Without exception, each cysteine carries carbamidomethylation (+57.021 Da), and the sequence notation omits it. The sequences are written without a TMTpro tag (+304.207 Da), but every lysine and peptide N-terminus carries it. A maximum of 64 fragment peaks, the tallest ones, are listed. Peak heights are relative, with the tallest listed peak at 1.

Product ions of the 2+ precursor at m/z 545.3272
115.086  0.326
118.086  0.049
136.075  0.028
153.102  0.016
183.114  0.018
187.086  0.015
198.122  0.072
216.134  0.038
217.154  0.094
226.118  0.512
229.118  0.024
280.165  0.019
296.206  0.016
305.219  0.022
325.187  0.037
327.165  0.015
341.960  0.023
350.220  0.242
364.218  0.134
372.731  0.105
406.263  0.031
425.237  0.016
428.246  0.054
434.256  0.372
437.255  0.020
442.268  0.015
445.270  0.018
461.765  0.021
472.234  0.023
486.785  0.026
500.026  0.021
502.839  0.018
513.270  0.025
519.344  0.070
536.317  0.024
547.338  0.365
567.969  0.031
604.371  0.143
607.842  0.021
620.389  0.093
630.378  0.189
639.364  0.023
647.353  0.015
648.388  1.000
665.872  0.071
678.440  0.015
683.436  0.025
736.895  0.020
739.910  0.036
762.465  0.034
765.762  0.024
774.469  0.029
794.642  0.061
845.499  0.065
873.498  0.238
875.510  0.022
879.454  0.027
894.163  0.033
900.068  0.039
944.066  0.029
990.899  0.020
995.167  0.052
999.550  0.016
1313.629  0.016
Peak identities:
* 118.09 = y1
* 198.12 = int. PQ-CO
* 217.15 = y2
* 226.12 = int. PQ
* 325.19 = int. PQV
* 327.17 = int. TPQ
* 406.26 = a1
* 425.24 = y4-NH3
* 434.26 = b1
* 442.27 = y4
* 519.34 = a2
* 536.32 = precursor-H2O^2
* 547.34 = b2
* 620.39 = a3
* 630.38 = b3-H2O
* 648.39 = b3
* 845.50 = a5
* 873.50 = b5
Sequence: ELTPQVV (0.95)
Modifications: only the fixed ones; Precursor mass error: -0.3 ppm; Protein match: Vinculin (VCL, P18206); Position in protein: 670-676; Neutral mass: 1088.640 Da; Order not shown by the fragments: P4-Q5

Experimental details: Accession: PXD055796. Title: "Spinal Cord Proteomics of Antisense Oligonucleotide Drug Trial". Sample species: Homo sapiens. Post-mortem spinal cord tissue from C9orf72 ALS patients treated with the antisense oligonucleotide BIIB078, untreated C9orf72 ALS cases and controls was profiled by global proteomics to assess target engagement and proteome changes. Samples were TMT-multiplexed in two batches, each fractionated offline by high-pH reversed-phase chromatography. Sample details: run type: fraction series; material: spinal cord tissue; extract: high-pH reversed-phase peptide fraction; fraction: 62. Digestion protease: trypsin. Acquired on Orbitrap Astral with HCD.